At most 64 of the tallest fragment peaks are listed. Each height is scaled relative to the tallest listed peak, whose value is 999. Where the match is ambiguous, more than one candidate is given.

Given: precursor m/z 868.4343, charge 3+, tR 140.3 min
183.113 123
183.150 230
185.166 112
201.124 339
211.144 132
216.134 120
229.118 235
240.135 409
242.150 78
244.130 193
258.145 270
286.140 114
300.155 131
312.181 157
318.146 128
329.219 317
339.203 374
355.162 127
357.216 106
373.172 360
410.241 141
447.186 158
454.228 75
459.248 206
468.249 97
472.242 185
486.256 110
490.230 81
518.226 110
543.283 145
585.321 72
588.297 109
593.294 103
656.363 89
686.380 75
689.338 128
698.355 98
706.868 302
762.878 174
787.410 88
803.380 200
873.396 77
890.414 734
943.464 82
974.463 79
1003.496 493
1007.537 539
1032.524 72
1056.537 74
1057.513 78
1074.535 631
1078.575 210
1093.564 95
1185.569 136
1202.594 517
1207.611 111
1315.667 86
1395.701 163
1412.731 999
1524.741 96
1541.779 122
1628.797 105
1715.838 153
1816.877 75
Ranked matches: {"ISGVEVAMTSSEPIQALSNTEFHR": "99%"}
Cleavages seen: 20 of 23
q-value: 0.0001
Source protein: DNA polymerase alpha subunit B (div-1, Q21625)
Protein positions: 446-469
Organism: Caenorhabditis elegans
Precursor neutral mass: 2602.281 Da
Assignments:
| m/z | ion |
|---|---|
| 1412.731 | y12 |
| 890.414 | y7 |
| 1074.535 | y9 |
| 1202.594 | y10 |
| 1003.496 | y8 |
| 240.135 | b3-H2O |
| 339.203 | b4-H2O |
| 373.172 | int. SGVE |
| 201.124 | b2 |
| 329.219 | a4 |
| 706.868 | y12 2+ |
| 258.145 | b3 |
| 229.118 | int. VE |
| 183.150 | int. PI-CO |
| 459.248 | y3 |
| 803.380 | y6 |
| 244.130 | int. SGV |
| 762.878 | y13-NH3 2+ |
| 1395.701 | y12-NH3 |
| 312.181 | y2 |
| 1715.838 | y15 |
| 410.241 | int. PIQA |
| 1185.569 | y10-NH3 |
| 211.144 | int. PI |
| 300.155 | int. EVA |
| 689.338 | y5 |
| 183.113 | b2-H2O |
| 1541.779 | y13 |
| 286.140 | int. GVE |
| 486.256 | b5 |
| 357.216 | b4 |
| 1628.797 | y14 |
| 698.355 | y12-NH3 2+ |
| 468.249 | b5-H2O |
| 1524.741 | y13-NH3 |
| 656.363 | b7 |
| 787.410 | b8 |
| 1315.667 | y11 |
| 974.463 | y17 2+ |
| 242.150 | int. IQ |
| 1057.513 | y9-NH3 |
| 1816.877 | y16 |
| 585.321 | b6 |

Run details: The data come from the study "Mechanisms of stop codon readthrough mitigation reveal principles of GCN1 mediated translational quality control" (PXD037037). Species in the dataset: Caenorhabditis elegans and Homo sapiens. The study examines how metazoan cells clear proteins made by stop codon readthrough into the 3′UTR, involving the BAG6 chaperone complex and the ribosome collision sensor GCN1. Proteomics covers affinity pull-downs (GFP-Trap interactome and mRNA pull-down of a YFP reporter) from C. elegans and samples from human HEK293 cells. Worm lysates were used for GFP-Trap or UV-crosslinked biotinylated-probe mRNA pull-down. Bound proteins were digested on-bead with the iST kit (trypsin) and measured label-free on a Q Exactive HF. Protease for the digest: trypsin. Fragmentation was carried out by HCD, with Q Exactive HF as the instrument.